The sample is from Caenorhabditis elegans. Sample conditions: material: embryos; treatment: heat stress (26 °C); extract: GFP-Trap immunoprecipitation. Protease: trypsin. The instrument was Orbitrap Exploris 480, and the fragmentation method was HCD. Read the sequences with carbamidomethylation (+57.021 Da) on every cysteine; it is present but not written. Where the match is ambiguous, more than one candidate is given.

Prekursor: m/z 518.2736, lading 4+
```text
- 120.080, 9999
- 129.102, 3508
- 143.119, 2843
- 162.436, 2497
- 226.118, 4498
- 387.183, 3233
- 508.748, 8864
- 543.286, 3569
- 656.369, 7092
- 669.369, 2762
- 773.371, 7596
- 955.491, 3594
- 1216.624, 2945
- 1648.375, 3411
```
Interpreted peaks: 120.080 imm F, 387.183 y6++, 508.748 y9++, 543.286 b5, 656.369 b6, 773.371 y6
Suggested sequence: LRDGTILDAVGSVFENHAR
Conf.: 60%